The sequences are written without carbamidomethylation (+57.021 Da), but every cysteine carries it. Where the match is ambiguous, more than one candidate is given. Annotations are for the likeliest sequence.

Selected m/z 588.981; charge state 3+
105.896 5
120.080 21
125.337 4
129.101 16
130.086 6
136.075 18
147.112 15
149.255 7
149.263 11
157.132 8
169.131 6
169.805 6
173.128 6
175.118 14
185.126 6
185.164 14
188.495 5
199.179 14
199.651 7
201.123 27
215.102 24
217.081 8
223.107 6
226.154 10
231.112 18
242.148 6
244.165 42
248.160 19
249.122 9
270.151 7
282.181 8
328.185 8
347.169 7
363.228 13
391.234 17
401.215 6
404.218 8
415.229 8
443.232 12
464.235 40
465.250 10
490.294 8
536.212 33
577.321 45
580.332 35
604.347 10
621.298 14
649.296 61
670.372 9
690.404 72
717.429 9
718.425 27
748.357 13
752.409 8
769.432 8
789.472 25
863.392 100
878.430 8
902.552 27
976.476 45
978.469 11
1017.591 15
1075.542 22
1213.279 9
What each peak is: 147.112 (y1 +K), 248.160 (y2 +T), 464.235 (y4 +SE), 577.321 (y5 +L), 690.404 (y6 +I), 789.472 (y7 +V), 902.552 (y8 +L), 1017.591 (y9 +D), 536.212 (b5), 649.296 (b6 +I), 748.357 (b7 +V), 863.392 (b8 +D), 976.476 (b9 +L), 1075.542 (b10 +V), 129.101 (y1-H2O), 130.086 (y1-NH3), 621.298 (a6), 173.128 (int. LS-CO), 201.123 (int. LS), 215.102 (int. VD), 217.081 (int. SE), 328.185 (int. IVD)
Putative peptide: [+26.0157]-HGEEGIVDLVILSETK
Estimated probability: 0.65
Runners-up: another sequence or form [0.35]
Neutral mass: 1763.921 Da

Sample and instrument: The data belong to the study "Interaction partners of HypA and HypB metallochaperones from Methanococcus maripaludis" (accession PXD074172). The material is from Methanococcus maripaludis. Experimental condition: material: Strep-Tactin affinity-purified protein complexes. The digesting enzyme was trypsin. The measurements were made on Orbitrap Fusion Lumos.